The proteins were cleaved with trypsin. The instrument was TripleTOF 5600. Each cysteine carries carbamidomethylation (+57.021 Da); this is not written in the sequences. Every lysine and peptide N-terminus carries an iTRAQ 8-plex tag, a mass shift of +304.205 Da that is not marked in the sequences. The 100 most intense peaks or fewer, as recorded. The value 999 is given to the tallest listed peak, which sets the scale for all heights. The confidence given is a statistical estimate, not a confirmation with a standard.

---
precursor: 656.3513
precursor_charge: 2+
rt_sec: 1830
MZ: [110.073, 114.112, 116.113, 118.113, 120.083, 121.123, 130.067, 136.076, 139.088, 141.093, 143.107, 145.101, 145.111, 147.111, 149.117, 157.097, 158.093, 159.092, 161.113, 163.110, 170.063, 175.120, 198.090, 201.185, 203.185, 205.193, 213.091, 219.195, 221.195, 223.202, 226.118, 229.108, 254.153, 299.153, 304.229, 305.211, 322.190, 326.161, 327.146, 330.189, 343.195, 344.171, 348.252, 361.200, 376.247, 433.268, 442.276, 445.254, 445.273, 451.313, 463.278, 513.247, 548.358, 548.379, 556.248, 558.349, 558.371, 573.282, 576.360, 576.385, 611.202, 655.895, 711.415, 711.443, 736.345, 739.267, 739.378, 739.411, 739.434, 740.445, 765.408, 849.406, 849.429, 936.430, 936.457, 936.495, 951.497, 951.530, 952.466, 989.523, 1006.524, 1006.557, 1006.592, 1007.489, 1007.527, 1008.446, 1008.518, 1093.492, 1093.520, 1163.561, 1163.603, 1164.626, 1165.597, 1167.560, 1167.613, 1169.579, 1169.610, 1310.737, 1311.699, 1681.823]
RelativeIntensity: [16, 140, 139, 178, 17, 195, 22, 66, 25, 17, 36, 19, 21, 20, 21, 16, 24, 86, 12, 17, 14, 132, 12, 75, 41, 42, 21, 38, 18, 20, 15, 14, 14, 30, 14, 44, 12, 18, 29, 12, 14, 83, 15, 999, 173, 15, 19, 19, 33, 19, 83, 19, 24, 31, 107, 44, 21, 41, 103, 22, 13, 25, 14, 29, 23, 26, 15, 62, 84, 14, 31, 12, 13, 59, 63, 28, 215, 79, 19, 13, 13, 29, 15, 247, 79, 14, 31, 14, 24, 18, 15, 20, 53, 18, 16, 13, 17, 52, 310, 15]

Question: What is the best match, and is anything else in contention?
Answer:
#1 ASLYPDWR [near certain]

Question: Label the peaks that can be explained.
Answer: y1 = 175.120, y2 = 361.200, y4 = 573.282, y5 = 736.345, y6 = 849.429, y7 = 936.457, b1 = 376.247, b2 = 463.278, b3 = 576.360, b4 = 739.434, b6 = 951.497, y1-17 = 158.093, y2-17 = 344.171, y4-17 = 556.248, b2-18 = 445.273, b3-18 = 558.349, a1 = 348.252, a3 = 548.379, precursor = 1311.699, imm. Y = 136.076, imm. W = 159.092, intact tag = 305.211, tag reporter = 114.112, tag reporter = 116.113, tag reporter = 118.113

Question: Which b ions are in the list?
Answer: b1, b2, b3, b4 and b6.

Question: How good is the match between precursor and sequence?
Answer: Since the calculated m/z is 656.3536, the error works out to -3.5 ppm.